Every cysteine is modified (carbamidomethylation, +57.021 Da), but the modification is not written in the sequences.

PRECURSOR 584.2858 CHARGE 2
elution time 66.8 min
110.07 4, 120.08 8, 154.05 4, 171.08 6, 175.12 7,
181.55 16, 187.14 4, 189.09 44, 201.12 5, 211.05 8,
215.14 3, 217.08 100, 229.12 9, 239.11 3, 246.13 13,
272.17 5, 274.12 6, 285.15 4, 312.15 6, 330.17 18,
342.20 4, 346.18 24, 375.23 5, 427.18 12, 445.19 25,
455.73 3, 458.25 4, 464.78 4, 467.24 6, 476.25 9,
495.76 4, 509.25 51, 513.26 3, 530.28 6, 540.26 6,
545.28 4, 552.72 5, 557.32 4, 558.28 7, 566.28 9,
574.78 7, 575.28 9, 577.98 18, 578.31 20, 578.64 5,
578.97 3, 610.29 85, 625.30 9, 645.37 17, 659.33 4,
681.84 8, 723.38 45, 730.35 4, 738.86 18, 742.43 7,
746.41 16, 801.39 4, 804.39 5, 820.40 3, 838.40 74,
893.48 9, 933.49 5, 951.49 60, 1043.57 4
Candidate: SELDLTYGNR [99%]
Mods: none
Formula: C49H78N14O19
Explained intensity: 70%
Bonds covered: 7 of 9
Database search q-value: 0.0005
Protein: Glucose-6-phosphate 1-dehydrogenase X (G6pdx, Q00612)
Taxon: Mus musculus
Assignments:
m/z 175.12: y1
m/z 187.14: int. LT-CO
m/z 189.09: a2
m/z 201.12: int. LD-CO
m/z 215.14: int. LT
m/z 217.08: b2
m/z 229.12: int. LD
m/z 312.15: b3-H2O
m/z 330.17: b3
m/z 342.20: int. LDL
m/z 346.18: y3
m/z 427.18: b4-H2O
m/z 445.19: b4
m/z 467.24: y8-H2O++
m/z 476.25: y8++
m/z 509.25: y4
m/z 530.28: a5
m/z 540.26: b5-H2O
m/z 558.28: b5
m/z 575.28: p-H2O++
m/z 610.29: y5
m/z 659.33: b6
m/z 723.38: y6
m/z 820.40: y7-H2O
m/z 838.40: y7
m/z 933.49: y8-H2O
m/z 951.49: y8

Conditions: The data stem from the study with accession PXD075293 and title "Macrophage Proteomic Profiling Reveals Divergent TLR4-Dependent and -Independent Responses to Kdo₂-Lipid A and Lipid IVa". The specimen is from Mus musculus. Recorded for this sample: strain: immortalized bone-marrow-derived macrophages (iBMDM); material: cells; genotype: AOAH knockout; treatment: Pam3CSK4 priming then transfected Kdo2-lipid A (double stimulation); time: 6 h priming then 24 h transfection. Enzyme: trypsin. For these measurements the instrument was LTQ Orbitrap Elite and fragmentation was done by HCD.